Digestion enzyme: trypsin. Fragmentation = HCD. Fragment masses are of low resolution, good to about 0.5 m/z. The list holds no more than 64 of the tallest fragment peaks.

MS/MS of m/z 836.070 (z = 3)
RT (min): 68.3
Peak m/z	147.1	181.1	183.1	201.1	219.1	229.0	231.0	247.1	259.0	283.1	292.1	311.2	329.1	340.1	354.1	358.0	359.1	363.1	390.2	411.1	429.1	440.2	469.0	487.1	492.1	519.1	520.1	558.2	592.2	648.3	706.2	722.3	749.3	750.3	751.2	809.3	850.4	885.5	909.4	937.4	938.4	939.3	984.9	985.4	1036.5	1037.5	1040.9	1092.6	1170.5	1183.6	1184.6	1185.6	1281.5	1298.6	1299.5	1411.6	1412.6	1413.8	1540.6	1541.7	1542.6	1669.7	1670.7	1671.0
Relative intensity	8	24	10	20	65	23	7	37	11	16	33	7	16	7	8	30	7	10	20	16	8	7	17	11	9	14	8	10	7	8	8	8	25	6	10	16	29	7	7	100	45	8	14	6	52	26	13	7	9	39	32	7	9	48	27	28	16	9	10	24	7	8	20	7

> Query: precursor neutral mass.
By the relation M = (m/z − 1.00728) × 3, M is 2505.188 Da.

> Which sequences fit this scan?
VFYQAEVEELDFVSTTEESRK
Confidence: very high, 99%

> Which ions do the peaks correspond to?
y1 147.1
y3 390.2
y5 648.3
y6 749.3
y7 850.4
y8 937.4
y9 1036.5
y10 1183.6
y11 1298.6
y12 1411.6
y12++ 706.2
y13 1540.6
y14 1669.7
y17++ 984.9
b2 247.1
b2-H2O 229.0
a2 219.1
a7 809.3
y4 or y9++ 519.1
y6 13C 750.3
y8 13C 938.4
y9 13C 1037.5
y10 13C 1184.6
y11 13C 1299.5
y12 13C 1412.6

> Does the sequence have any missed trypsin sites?
1, located after R20.

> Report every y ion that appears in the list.
y1, y3, y5, y6, y7, y8, y9, y10, y11, y12, y13, y14 and y17.